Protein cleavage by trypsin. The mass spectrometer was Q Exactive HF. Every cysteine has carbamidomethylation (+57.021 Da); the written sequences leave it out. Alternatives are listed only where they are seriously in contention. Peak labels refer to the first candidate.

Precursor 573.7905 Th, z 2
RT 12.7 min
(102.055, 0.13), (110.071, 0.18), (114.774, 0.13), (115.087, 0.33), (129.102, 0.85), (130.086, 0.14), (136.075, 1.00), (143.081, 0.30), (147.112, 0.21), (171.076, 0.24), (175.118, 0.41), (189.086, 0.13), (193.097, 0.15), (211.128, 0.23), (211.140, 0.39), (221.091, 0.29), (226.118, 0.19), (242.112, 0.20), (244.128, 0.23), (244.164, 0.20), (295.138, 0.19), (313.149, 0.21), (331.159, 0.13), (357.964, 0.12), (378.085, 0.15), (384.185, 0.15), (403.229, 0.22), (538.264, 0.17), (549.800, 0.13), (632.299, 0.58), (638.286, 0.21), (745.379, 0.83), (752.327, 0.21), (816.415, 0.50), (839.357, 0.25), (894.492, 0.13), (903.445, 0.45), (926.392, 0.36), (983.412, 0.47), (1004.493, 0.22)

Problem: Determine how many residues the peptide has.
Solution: Its length is 12 residues.

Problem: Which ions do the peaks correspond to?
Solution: 147.112 = y1 +K | 403.229 = y4 +QGA | 632.299 = y6 +ND | 745.379 = y7 +I | 816.415 = y8 +A | 903.445 = y9 +S | 1004.493 = y10 +T | 538.264 = y11²⁺ +A | 143.081 = b2 +AA | 244.128 = b3 +T | 331.159 = b4 +S | 129.102 = y1-H2O | 130.086 = y1-NH3 | 226.118 = b3-H2O | 313.149 = b4-H2O | 384.185 = b5-H2O | 115.087 = a2 | 171.076 = internal-TS-H2O | 189.086 = internal-TS

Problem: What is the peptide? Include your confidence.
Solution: AATSAINDQGAK (0.99)

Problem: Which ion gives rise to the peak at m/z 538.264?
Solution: m/z: 538.264 | Ion: y11²⁺ | Description: the last 11 residues (ATSAINDQGAK), charge 2+

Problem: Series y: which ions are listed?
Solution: y1, y4, y6, y7, y8, y9, y10 and y11.